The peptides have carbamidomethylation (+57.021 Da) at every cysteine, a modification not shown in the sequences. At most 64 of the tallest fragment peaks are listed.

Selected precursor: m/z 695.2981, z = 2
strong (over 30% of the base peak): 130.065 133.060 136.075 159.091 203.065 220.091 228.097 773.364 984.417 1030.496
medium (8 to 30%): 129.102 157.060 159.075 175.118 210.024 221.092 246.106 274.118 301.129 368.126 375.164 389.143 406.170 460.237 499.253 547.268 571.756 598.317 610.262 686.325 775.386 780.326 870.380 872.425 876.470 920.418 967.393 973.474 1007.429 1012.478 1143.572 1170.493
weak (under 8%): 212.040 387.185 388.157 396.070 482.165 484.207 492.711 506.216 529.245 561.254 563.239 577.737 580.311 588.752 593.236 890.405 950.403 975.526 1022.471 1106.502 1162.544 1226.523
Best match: YGM[+15.9949]NKPYNWSN [0.99]
Mods: oxidation on M3; Elemental formula: C62H84N16O19S; Precursor error: -0.2 ppm; Intensity explained: 51%; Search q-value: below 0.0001; Protein: Prion-like (glutamine/asparagine-rich) domain bearing protein pqn-59 (pqn-59, O61708); Location: 702-712; Neutral mass: 1388.582 Da; Stretches of unproven order: P6-Y7
Annotation:
y1 133.060
imm(Y) 136.075
imm(W) 159.091
y2-NH3 203.065
y2 220.091
b2 221.092
internal-WS 274.118
internal-NW 301.129
b3 368.126
internal-PYN 375.164
y3-H2O 388.157
y3-NH3 389.143
y3 406.170
b4 482.165
b8-NH3^2+ 484.207
b8^2+ 492.711
b5-NH3 593.236
b5 610.262
y6 780.326
b7 870.380
y7-H2O 890.405
b8-CH4SO 920.418
b8-NH3 967.393
b8 984.417
y8 1022.471
b9-CH4SO 1106.502
b9 1170.493
y10 1226.523

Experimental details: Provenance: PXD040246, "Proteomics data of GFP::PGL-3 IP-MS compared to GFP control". The sample is from Caenorhabditis elegans. Enzyme used for proteolysis: trypsin. Fragmentation was carried out by HCD, with Orbitrap Exploris 480 as the instrument.